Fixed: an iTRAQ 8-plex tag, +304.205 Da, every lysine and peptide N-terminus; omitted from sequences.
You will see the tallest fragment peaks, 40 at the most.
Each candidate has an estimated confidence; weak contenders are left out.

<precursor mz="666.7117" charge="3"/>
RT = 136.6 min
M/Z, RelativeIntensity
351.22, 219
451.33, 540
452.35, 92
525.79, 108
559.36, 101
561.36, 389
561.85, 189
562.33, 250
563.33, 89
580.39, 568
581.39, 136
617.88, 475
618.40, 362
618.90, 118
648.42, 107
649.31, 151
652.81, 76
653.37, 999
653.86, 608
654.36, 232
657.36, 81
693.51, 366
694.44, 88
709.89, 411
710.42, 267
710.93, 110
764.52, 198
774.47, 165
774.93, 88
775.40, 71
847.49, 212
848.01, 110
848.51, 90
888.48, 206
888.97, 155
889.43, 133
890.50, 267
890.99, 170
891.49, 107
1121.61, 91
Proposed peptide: TLEAMEAALALEK, 0.99
Modified residues: only the fixed ones
Elemental formula: C74[13C]14H152N20[15N]2O27S
Precursor mass error: -9.8 ppm
Explained intensity: 51%
Observed mass: 1997.113 Da
Fragment assignments:
m/z 451.33: y1
m/z 452.35: y1 isotope
m/z 525.79: b7(2+)
m/z 561.36: b8(2+)
m/z 580.39: y2
m/z 581.39: y2 isotope
m/z 617.88: b9(2+)
m/z 648.42: b3
m/z 653.37: b10(2+)
m/z 693.51: y3
m/z 694.44: y3 isotope
m/z 709.89: b11(2+)
m/z 764.52: y4
m/z 774.47: b12(2+)
m/z 1121.61: b8

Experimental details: Derived from Rattus norvegicus. Experimental condition: strain: Sprague Dawley; material: primary neonatal cardiomyocytes; treatment: anti-Flag immunoprecipitation; medium: DMEM/F12 with 10% fetal bovine serum; mixed conditions: 3 Flag-MEF2A transfected and 3 non-transfected control IPs. Protease used: trypsin. The spectra come from Orbitrap Fusion, and fragmentation was by CID. Fragment m/z values are accurate only to about 0.5.